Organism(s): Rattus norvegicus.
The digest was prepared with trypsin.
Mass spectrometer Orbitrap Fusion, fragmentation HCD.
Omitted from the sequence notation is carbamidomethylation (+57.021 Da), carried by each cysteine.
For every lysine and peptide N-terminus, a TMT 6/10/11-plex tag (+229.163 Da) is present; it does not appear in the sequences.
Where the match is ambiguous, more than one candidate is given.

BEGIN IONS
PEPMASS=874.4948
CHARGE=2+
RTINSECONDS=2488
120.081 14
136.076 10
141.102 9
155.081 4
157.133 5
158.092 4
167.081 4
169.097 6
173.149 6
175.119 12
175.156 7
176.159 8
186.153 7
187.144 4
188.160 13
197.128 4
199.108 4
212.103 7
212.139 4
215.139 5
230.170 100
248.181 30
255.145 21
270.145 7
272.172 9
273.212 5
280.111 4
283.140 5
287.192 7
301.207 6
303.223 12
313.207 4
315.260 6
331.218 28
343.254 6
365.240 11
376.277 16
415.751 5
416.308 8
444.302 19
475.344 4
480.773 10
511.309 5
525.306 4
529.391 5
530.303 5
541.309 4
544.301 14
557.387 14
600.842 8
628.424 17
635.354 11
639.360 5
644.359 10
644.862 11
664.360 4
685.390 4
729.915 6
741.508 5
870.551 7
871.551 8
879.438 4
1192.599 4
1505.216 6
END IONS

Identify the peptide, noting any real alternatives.
TILALEYSSPATPR
Conf.: 99%
Runners-up: none found

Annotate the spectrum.
230.170 (cleaved tag) | 331.218 (b1) | 255.145 (y2-NH3) | 444.302 (b2) | 628.424 (b4) | 557.387 (b3) | 175.119 (y1) | 303.223 (a1) | 136.076 (imm(Y)) | 272.172 (y2) | 416.308 (a2) | 870.551 (b6) | 270.145 (internal PAT) | 741.508 (b5) | 529.391 (a3) | 541.309 (y5) | 158.092 (y1-NH3)

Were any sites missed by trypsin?
Zero missed sites.

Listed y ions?
y1, y2 and y5.

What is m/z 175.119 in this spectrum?
Peak at m/z 175.119, assigned y1: the last residue (R), charge 1+.

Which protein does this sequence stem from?
XK-related protein 7 (Xkr7, Q5GH56), residues 548 to 561 (other genes whose proteins hold it: 1).